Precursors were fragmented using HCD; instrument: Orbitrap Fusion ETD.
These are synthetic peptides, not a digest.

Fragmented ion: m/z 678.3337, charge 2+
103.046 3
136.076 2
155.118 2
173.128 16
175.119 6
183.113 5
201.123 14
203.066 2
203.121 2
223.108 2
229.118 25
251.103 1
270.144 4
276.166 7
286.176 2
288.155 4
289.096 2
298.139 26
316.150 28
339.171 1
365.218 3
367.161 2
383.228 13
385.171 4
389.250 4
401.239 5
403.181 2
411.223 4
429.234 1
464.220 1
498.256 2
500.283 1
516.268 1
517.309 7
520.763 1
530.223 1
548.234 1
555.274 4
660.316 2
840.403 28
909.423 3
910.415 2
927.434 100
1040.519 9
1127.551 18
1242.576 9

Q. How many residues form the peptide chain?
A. 11 residues in total.

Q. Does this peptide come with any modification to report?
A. Yes. The peptide carries the following: carbamidomethylation on C7.

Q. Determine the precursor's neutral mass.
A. With 1.00728 as the proton mass, (m/z − 1.00728) × 2 = 1354.653 Da.

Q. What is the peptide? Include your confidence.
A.
  LDSISYC(+57.02)QLTR 0.99

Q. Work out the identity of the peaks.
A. {"imm Y": 136.076, "y1": 175.119, "a2": 201.123, "internal-DS": 203.066, "internal-SY-CO": 223.108, "b2": 229.118, "internal-SY": 251.103, "y2": 276.166, "a3": 288.155, "internal-C(+57.02)Q": 289.096, "b3-H2O": 298.139, "b3": 316.150, "y5^2": 339.171, "y3": 389.250, "a4": 401.239, "internal-DSIS": 403.181, "b4-H2O": 411.223, "b4": 429.234, "y7^2": 464.220, "b5-H2O": 498.256, "y4-NH3": 500.283, "b5": 516.268, "y4": 517.309, "y8^2": 520.763, "y9-H2O^2": 555.274, "y5-NH3": 660.316, "y6": 840.403, "y7-H2O": 909.423, "y7-NH3": 910.415, "y7": 927.434, "y8": 1040.519, "y9": 1127.551, "y10": 1242.576}

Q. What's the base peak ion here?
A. That peak, m/z 927.434, is y7: the last 7 residues (SYCQLTR), charge 1+.